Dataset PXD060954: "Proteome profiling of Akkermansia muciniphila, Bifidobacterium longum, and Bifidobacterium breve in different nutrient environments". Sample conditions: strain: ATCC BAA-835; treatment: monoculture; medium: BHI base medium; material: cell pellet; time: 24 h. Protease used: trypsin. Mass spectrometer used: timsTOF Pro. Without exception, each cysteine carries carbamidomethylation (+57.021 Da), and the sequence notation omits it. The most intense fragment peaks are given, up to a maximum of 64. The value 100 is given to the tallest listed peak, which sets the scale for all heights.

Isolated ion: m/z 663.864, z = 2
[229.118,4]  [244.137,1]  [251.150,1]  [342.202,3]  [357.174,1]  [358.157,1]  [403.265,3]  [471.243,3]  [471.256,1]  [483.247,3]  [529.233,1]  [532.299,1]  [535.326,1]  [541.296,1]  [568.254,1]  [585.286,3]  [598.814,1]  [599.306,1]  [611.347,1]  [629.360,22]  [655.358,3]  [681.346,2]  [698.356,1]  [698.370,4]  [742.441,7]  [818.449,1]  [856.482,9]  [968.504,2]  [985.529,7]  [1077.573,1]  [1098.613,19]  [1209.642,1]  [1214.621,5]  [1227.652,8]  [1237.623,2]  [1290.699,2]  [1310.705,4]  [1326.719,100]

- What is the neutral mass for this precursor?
  With 1.00728 as the proton mass, (m/z − 1.00728) × 2 = 1325.713 Da.

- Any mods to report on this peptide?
  No, none to report.

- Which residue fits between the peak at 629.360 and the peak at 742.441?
  Here the gap is 113.081, a match for leucine or isoleucine (L/I) with its residue mass of 113.084.

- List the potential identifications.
  1. VELENLPEAGKK	very strong, 99%

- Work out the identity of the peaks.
  b2 at 229.12; b3 at 342.20; internal LEN at 357.17; y4 at 403.27; b4 at 471.24; y10-NH3(2+) at 541.30; b5-NH3 at 568.25; b5 at 585.29; y6-H2O at 611.35; y6 at 629.36; precursor-NH3(2+) at 655.36; b6-NH3 at 681.35; b6 at 698.37; y7 at 742.44; y8 at 856.48; y9-NH3 at 968.50; y9 at 985.53; y10 at 1098.61; y11-H2O at 1209.64; y11 at 1227.65; precursor at 1326.72

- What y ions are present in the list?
  y4, y6, y7, y8, y9, y10 and y11.